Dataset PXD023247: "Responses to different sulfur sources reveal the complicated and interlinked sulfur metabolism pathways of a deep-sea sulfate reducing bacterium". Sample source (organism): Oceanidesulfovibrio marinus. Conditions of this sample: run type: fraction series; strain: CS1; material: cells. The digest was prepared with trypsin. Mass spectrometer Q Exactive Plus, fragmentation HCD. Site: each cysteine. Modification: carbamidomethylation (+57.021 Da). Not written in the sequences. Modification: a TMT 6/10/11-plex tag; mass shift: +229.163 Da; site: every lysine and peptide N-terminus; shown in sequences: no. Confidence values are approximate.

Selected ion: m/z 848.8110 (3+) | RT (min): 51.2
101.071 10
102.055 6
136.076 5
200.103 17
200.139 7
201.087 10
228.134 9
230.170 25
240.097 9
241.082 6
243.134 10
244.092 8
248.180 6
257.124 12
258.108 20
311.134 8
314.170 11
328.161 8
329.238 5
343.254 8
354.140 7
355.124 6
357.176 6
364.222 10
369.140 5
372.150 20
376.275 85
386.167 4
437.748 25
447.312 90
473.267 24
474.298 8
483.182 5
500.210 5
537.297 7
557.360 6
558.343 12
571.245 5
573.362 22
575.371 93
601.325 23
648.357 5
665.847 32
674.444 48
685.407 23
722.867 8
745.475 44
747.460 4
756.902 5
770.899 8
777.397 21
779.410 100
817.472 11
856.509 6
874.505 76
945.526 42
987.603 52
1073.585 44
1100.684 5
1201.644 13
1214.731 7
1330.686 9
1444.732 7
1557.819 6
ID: LMVTAEAQQENIIEAVQAK (confidence 0.99)
Chemical formula: C105[13C]8H192N26[15N]2O35S; Precursor mass error: +3.0 ppm; Bonds covered: 14 of 18; Observed mass: 2543.411 Da
Fragment assignments:
101.071,imm(Q)
102.055,imm(E)
200.103,internal AQ
200.139,internal NI-CO
201.087,internal AE
228.134,internal NI
230.170,tag ion
240.097,internal QE-H2O
243.134,internal IE
244.092,internal EN
257.124,internal QQ
258.108,internal QE
314.170,internal IEA
328.161,internal AQQ
343.254,b1+
354.140,internal QEN-H2O
357.176,internal ENI
372.150,internal QEN
376.275,y1+
386.167,internal QQE
447.312,y2+
474.298,b2+
500.210,internal QQEN
557.360,y3-H2O+
558.343,y3-NH3+
573.362,b3+
575.371,y3+
674.444,y4+
745.475,y5+
856.509,y6-H2O+
945.526,b7+
987.603,y7+
1073.585,b8+
1100.684,y8+
1201.644,b9+
1214.731,y9+
1330.686,b10+
1444.732,b11+
1557.819,b12+